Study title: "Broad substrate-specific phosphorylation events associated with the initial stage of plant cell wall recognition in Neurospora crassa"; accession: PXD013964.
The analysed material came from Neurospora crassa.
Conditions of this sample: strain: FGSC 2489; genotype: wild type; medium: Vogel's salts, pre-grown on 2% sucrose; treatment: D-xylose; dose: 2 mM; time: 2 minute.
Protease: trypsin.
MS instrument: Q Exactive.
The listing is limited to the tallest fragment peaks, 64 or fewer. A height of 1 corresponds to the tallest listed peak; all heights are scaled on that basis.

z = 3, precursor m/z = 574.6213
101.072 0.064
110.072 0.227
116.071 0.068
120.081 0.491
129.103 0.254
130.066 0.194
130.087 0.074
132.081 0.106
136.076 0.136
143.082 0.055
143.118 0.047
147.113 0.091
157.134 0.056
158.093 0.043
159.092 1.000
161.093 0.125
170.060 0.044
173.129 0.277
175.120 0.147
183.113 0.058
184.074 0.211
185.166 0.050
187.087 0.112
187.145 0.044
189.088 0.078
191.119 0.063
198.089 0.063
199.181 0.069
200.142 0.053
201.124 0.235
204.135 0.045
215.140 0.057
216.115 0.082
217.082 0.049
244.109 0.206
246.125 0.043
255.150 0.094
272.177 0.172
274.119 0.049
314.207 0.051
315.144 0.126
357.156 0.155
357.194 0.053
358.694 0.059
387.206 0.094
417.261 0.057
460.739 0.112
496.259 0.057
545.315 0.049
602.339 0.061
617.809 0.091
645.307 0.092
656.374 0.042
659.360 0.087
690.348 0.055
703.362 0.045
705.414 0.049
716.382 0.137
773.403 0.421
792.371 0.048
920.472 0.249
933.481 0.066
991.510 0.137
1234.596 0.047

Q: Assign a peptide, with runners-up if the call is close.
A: TSWIGWAFGGGGGAGGRK (secure)

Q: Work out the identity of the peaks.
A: 147.113: y1, 417.261: y4, 545.315: y6, 602.339: y7, 659.360: y8, 716.382: y9, 358.694: y9 2+, 773.403: y10, 387.206: y10 2+, 920.472: y11, 460.739: y11 2+, 991.510: y12, 496.259: y12 2+, 617.809: y14 2+, 189.088: b2, 129.103: y1-H2O, 130.087: y1-NH3, 357.156: b3-H2O, 161.093: a2, 216.115: int. GW-CO, 244.109: int. GW, 246.125: int. SW-CO, 274.119: int. SW, 315.144: int. GWA, 357.194: int. WIG, 120.081: Imm-F, 159.092: Imm-W

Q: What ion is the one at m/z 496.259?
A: What appears at m/z 496.259 is y12 2+, namely the last 12 residues (AFGGGGGAGGRK), charge 2+.

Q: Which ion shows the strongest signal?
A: m/z 159.092 is assigned as Imm-W, that is, the immonium ion of tryptophan.

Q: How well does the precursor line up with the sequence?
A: The theoretical value, m/z 574.6217, yields a relative error of -0.8 ppm.

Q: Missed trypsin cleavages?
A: The missed-cleavage count is 1, with no cut after R17.